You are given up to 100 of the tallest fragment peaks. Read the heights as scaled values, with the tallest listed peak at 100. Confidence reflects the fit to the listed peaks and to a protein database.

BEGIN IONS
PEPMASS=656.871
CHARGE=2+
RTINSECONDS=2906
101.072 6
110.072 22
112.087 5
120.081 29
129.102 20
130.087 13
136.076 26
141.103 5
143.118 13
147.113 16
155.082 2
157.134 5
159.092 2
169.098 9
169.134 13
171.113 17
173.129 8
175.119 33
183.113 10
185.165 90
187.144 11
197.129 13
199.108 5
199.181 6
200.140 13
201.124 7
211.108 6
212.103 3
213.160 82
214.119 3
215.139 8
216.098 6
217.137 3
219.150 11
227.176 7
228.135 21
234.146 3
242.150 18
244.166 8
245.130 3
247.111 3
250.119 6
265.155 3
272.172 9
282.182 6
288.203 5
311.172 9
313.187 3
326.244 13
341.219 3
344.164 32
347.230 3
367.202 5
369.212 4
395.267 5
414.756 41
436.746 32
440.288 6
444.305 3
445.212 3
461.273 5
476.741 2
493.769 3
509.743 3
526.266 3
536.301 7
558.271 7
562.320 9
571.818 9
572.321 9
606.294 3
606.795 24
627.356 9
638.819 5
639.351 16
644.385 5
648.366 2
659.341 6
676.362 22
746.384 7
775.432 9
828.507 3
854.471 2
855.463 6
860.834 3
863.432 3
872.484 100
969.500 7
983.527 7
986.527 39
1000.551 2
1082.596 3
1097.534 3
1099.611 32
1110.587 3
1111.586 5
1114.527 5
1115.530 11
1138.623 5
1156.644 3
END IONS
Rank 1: VILNPVNTNLSK at M+1
P(correct): 90%
PTMs: none
Chemical formula: C58H102N16O18
Theoretical neutral mass: 1310.7558 Da
Measured neutral mass: 1311.727 Da (M+1 peak)
Residues whose order the peaks leave open: V1-I2
Assignments:
  872.484 y8
  185.165 a2
  213.160 b2
  986.527 y9
  436.746 y8²⁺
  1099.611 y10
  676.362 y6
  228.135 int. LN
  129.102 y1-H2O
  639.351 int. PVNTNL
  147.113 y1
  197.129 int. PV
  326.244 b3
  200.140 int. LN-CO
  130.087 y1-NH3
  169.134 int. PV-CO
  183.113 int. LS-H2O
  562.320 y5
  311.172 int. NPV
  775.432 y7
  173.129 int. LS-CO
  227.176 int. IL
  969.500 y9-NH3
  201.124 int. LS
  659.341 y6-NH3
  855.463 y8-NH3
  199.181 int. IL-CO
  440.288 b4
  216.098 int. NT
  461.273 y4
  526.266 int. PVNTN
  493.769 y9²⁺
  234.146 y2
  341.219 int. ILN
  214.119 int. VN
  212.103 int. NP
  347.230 y3
  854.471 y8-H2O

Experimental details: The origin of the sample is Homo sapiens. The sample: material: kidney tissue; method: LC-MS/MS, Q Exactive HF. Proteins were subjected to digestion with trypsin. The spectra were recorded with HCD fragmentation.